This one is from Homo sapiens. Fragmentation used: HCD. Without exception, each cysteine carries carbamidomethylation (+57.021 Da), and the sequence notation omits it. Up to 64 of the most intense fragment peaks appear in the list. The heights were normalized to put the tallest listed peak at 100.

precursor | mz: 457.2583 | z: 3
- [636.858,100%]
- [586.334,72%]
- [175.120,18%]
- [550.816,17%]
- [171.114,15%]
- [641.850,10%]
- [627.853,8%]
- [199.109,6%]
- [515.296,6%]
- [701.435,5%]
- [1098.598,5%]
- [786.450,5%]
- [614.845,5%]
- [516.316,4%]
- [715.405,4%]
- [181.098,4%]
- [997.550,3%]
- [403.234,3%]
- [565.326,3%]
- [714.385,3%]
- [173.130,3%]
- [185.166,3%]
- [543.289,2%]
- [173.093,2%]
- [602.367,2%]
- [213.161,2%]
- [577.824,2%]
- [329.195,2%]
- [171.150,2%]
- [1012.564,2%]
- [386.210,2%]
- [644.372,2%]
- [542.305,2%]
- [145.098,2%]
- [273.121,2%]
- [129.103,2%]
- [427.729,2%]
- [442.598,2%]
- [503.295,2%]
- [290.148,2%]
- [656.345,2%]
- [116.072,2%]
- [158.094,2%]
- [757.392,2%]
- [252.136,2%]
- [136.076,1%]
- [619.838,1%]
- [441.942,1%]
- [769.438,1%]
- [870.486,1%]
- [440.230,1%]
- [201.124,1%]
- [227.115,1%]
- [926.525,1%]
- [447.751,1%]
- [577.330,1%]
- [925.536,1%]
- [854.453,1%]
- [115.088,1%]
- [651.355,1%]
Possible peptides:
- PTAASRAAQILDR: confident
Mods: none; Calculated monoisotopic mass: 1368.7474 Da; Precursor error: +4.2 ppm; Species: Homo sapiens; Stretches of unproven order: S5-R6
Annotated peaks:
- [636.858,100%] <y12 2+>
- [586.334,72%] <y11 2+>
- [175.120,18%] <y1>
- [550.816,17%] <y10 2+>
- [171.114,15%] <a2>
- [641.850,10%] <none>
- [627.853,8%] <y12-H2O 2+>
- [199.109,6%] <b2>
- [515.296,6%] <y9 2+>
- [701.435,5%] <none>
- [1098.598,5%] <none>
- [786.450,5%] <y7>
- [614.845,5%] <none>
- [516.316,4%] <y4>
- [715.405,4%] <none>
- [181.098,4%] <b2-H2O>
- [997.550,3%] <none>
- [403.234,3%] <y3>
- [565.326,3%] <none>
- [714.385,3%] <none>
- [173.130,3%] <none>
- [185.166,3%] <none>
- [543.289,2%] <none>
- [173.093,2%] <internal TA>
- [602.367,2%] <none>
- [213.161,2%] <none>
- [577.824,2%] <y11-NH3 2+>
- [329.195,2%] <none>
- [171.150,2%] <none>
- [1012.564,2%] <y9-NH3>
- [386.210,2%] <y3-NH3>
- [644.372,2%] <y5>
- [542.305,2%] <y10-NH3 2+>
- [145.098,2%] <internal TA-CO>
- [273.121,2%] <y2-NH3>
- [129.103,2%] <none>
- [427.729,2%] <b9 2+>
- [442.598,2%] <none>
- [503.295,2%] <none>
- [290.148,2%] <y2>
- [656.345,2%] <none>
- [116.072,2%] <none>
- [158.094,2%] <y1-NH3>
- [757.392,2%] <none>
- [252.136,2%] <b3-H2O>
- [136.076,1%] <none>
- [619.838,1%] <none>
- [441.942,1%] <none>
- [769.438,1%] <none>
- [870.486,1%] <none>
- [440.230,1%] <none>
- [201.124,1%] <none>
- [227.115,1%] <none>
- [926.525,1%] <none>
- [447.751,1%] <none>
- [577.330,1%] <y11-H2O 2+>
- [925.536,1%] <y8-NH3>
- [854.453,1%] <b9>
- [115.088,1%] <none>
- [651.355,1%] <none>